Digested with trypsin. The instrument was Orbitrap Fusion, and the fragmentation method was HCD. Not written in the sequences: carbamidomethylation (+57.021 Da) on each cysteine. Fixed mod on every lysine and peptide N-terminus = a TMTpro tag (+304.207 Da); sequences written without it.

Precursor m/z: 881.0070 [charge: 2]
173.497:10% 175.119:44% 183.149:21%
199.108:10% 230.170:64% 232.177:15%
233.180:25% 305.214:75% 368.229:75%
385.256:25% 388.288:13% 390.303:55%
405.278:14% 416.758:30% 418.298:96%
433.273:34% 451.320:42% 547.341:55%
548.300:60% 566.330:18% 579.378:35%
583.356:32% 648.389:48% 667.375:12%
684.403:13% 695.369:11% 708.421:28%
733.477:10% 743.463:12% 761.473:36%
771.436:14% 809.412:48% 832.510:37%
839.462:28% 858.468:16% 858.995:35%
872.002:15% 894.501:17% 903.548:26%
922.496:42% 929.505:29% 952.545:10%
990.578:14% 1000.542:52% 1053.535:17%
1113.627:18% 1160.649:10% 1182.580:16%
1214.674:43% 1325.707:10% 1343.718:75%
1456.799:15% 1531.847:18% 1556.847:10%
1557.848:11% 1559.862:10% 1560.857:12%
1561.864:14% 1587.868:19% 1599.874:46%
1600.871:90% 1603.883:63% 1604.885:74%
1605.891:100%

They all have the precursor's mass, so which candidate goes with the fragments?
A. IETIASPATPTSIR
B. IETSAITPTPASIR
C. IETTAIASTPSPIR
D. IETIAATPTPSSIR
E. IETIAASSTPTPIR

Choice E, IETIAASSTPTPIR.

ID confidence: 99%
Peak annotations: 175.119 = y1 | 385.256 = y3 | 583.356 = y5 | 684.403 = y6 | 771.436 = y7 | 858.468 = y8 | 929.505 = y9 | 1000.542 = y10 | 1113.627 = y11 | 1214.674 = y12 | 1343.718 = y13 | 418.298 = b1 | 547.341 = b2 | 648.389 = b3 | 761.473 = b4 | 832.510 = b5 | 903.548 = b6 | 990.578 = b7 | 368.229 = y3-NH3 | 566.330 = y5-NH3 | 667.375 = y6-NH3 | 1325.707 = y13-H2O | 743.463 = b4-H2O | 1160.649 = b9-H2O | 390.303 = a1 | 733.477 = a4 | 872.002 = p-H2O^2+ | 199.108 = internal-TP | 305.214 = cleaved tag
Probable second peptide in the scan: QDFNLMEQK/2 at m/z 880.98, with 451.320 = y1 | 548.300 = b2 | 579.378 = y2 | 695.369 = b3 | 708.421 = y3 | 809.412 = b4 | 839.462 = y4 | 922.496 = b5 | 952.545 = y5 | 1053.535 = b6 | 1182.580 = b7